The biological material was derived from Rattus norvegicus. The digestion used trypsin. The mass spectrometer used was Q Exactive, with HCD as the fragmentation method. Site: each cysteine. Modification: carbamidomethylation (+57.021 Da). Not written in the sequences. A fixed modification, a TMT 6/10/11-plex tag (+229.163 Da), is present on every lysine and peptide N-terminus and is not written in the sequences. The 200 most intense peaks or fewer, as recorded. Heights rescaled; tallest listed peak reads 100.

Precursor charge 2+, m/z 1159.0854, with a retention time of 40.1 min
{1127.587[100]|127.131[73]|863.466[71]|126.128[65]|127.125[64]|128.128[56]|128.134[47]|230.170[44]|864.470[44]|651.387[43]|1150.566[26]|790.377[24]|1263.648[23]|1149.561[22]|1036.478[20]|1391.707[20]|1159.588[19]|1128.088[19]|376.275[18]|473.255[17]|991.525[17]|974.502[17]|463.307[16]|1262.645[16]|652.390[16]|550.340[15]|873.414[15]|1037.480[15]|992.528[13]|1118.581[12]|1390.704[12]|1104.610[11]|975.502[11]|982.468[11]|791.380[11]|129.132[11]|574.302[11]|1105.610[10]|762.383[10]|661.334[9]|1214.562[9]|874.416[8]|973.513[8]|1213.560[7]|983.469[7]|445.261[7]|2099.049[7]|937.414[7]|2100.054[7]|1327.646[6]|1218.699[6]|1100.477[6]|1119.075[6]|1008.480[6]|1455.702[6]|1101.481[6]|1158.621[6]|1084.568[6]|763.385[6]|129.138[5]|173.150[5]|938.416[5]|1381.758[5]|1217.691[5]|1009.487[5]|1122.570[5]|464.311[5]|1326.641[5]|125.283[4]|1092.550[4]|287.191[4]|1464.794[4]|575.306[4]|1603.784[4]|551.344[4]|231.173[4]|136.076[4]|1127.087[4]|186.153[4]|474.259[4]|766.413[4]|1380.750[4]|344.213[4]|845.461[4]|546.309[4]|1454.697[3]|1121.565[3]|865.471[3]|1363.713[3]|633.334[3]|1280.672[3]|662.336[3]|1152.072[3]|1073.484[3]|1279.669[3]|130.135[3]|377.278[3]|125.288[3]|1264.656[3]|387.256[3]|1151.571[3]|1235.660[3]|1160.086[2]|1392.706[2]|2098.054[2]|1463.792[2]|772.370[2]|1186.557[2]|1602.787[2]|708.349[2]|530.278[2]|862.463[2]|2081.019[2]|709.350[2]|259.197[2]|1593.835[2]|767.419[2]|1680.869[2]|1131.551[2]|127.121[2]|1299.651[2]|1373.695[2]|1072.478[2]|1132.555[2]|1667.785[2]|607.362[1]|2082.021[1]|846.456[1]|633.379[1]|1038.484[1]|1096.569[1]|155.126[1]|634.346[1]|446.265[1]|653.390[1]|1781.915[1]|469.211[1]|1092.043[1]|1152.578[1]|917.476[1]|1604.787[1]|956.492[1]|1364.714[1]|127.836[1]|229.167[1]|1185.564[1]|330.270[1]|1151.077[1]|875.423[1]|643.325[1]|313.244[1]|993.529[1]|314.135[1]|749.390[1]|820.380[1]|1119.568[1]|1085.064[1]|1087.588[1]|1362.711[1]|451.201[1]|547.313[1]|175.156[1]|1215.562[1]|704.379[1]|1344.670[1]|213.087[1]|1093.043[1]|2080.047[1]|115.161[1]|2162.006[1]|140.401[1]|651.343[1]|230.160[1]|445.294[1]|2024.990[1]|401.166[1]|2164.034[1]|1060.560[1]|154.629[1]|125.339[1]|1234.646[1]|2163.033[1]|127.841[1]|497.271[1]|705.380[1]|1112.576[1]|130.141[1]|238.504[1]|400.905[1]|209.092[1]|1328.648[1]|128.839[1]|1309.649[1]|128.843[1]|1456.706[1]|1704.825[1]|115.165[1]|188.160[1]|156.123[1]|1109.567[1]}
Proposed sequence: GGETSEM[Oxidation]YLIQPDTSSK (confident, 99%)
PTMs: oxidation on M7; Molecular formula: C93[13C]8H163N21[15N]2O36S; Theoretical neutral mass: 2316.1561 Da; Error: +0.1 ppm; Cleavages seen: 16 of 16; From protein: Fibrinogen beta chain (Fgb, P14480); Residues: 236-252; Residues the ladder does not order: none
Assigned peaks: 126.13 = reporter ion | 127.12 = reporter ion | 127.13 = reporter ion | 127.13 = reporter ion | 128.13 = reporter ion | 128.13 = reporter ion | 129.13 = reporter ion | 129.14 = reporter ion | 130.14 = reporter ion | 130.14 = reporter ion | 136.08 = Imm-Y | 213.09 = int(PD) | 230.17 = intact tag | 231.17 = intact tag isotope | 259.20 = a(1) | 287.19 = b(1) | 314.14 = int(PDT) | 344.21 = b(2) | 376.28 = y(1) | 377.28 = y(1) isotope | 401.17 = int(PDTS) | 445.26 = a(3) | 445.29 = y(2)-H2O | 446.27 = a(3) isotope | 463.31 = y(2) | 464.31 = y(2) isotope | 473.26 = b(3) | 474.26 = b(3) isotope | 546.31 = a(4) | 547.31 = a(4) isotope | 550.34 = y(3) | 551.34 = y(3) isotope | 574.30 = b(4) | 575.31 = b(4) isotope | 633.38 = y(4)-H2O | 643.33 = b(5)-H2O | 651.39 = y(4) | 652.39 = y(4) isotope | 653.39 = y(4) 2nd isotope | 661.33 = b(5) | 662.34 = b(5) isotope | 749.39 = y(5)-NH3 | 762.38 = a(6) | 763.39 = a(6) isotope | 766.41 = y(5) | 767.42 = y(5) isotope | 772.37 = b(6)-H2O | 790.38 = b(6) | 791.38 = b(6) isotope | 845.46 = y(6)-H2O | 863.47 = y(6) | 864.47 = y(6) isotope | 865.47 = y(6) 2nd isotope | 873.41 = b(7)-CH4SO | 874.42 = b(7)-CH4SO isotope | 875.42 = b(7)-CH4SO 2nd isotope | 937.41 = b(7) | 938.42 = b(7) isotope | 973.51 = y(7)-H2O | 974.50 = y(7)-NH3 | 975.50 = y(7)-NH3 isotope | 991.53 = y(7) | 992.53 = y(7) isotope | 993.53 = y(7) 2nd isotope | 1036.48 = b(8)-CH4SO | 1037.48 = b(8)-CH4SO isotope | 1038.48 = b(8)-CH4SO 2nd isotope | 1072.48 = a(8) | 1087.59 = y(8)-NH3 | 1100.48 = b(8) | 1101.48 = b(8) isotope | 1104.61 = y(8) | 1105.61 = y(8) isotope | 1127.09 = parent-CH4SO++ | 1149.56 = b(9)-CH4SO | 1150.57 = parent-NH3++ | 1151.08 = parent-NH3++ isotope | 1151.57 = parent-NH3++ 2nd isotope | 1152.07 = parent-NH3++ 3rd isotope | 1185.56 = a(9) | 1213.56 = b(9) | 1214.56 = b(9) isotope | 1215.56 = b(9) 2nd isotope | 1217.69 = y(9) | 1218.70 = y(9) isotope | 1262.65 = b(10)-CH4SO | 1263.65 = b(10)-CH4SO isotope | 1264.66 = b(10)-CH4SO 2nd isotope | 1326.64 = b(10) | 1327.65 = b(10) isotope | 1328.65 = b(10) 2nd isotope | 1380.75 = y(10) | 1381.76 = y(10) isotope | 1390.70 = b(11)-CH4SO | 1454.70 = b(11) | 1455.70 = b(11) isotope | 1456.71 = b(11) 2nd isotope | 1463.79 = y(11)-CH4SO | 1602.79 = b(13)-CH4SO